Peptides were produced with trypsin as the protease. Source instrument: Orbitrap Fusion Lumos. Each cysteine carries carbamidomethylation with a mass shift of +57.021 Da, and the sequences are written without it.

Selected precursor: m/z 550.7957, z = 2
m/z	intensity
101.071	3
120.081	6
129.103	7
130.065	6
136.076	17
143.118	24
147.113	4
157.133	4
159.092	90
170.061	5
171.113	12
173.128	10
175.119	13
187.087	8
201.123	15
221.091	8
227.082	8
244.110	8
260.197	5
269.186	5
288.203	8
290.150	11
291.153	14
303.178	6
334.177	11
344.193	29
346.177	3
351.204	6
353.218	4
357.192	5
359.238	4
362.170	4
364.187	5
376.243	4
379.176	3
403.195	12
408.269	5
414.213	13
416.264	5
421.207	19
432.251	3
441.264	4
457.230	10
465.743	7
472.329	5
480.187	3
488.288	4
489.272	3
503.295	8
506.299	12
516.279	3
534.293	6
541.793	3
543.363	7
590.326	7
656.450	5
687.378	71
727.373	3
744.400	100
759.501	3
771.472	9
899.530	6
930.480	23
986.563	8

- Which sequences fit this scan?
  GLWGPSSLQR (firm)

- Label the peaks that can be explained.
  744.40,y7
159.09,imm. W
687.38,y6
344.19,y6++
143.12,a2
930.48,y8
201.12,int. SL
414.21,b4
175.12,y1
171.11,b2
173.13,int. SL-CO
457.23,y8-NH3++
503.30,y4
244.11,int. WG
590.33,y5
465.74,y8++
303.18,y2
416.26,y3
364.19,y7-NH3++
357.19,b3
541.79,precursor-H2O++
101.07,imm. Q
727.37,y7-NH3

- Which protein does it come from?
  Uncharacterized protein C1orf202 (C1orf202, A0A1W2PPE3), residues 83 to 92.

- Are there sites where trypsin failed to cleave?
  No missed cleavages.